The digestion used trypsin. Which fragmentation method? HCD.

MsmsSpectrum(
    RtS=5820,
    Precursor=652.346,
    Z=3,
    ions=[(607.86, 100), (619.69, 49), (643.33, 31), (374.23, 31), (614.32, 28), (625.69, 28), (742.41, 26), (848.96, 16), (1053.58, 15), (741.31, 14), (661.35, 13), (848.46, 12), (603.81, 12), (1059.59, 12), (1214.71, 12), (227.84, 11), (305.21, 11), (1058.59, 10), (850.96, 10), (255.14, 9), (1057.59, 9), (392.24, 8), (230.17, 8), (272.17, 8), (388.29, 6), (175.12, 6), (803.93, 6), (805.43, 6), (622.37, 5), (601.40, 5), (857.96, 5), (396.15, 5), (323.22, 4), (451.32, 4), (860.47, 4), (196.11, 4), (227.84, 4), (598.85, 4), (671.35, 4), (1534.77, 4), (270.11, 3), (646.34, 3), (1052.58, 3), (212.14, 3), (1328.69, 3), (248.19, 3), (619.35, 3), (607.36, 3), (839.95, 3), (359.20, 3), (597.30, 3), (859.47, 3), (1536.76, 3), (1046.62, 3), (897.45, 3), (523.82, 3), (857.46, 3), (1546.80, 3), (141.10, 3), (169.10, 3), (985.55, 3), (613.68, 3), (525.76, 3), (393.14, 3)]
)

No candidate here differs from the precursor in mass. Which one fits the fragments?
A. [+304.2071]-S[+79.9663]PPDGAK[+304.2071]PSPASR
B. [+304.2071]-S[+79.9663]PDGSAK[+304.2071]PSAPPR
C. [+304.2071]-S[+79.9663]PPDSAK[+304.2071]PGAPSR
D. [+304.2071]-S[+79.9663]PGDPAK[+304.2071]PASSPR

Candidate D. Ion types: b and y; matched: 6 for A, 6 for B, 3 for C and 11 for D.

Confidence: 0.99
Fragment ions: 175.12 (y1); 272.17 (y2); 359.20 (y3); 614.32 (y6); 1046.62 (y7); 523.82 (y7++); 1214.71 (y9); 607.86 (y9++); 742.41 (y12++); 741.31 (b4); 671.35 (b7++); 255.14 (y2-NH3); 597.30 (y6-NH3); 598.85 (y9-H2O++); 643.33 (b4-H3PO4); 622.37 (b7-H3PO4++); 619.69 (prec-H3PO4+++); 646.34 (prec-H2O+++); 141.10 (internal PA-CO); 169.10 (internal PA); 270.11 (internal PGD); 601.40 (internal PAK[+304.2071]); 305.21 (tag ion)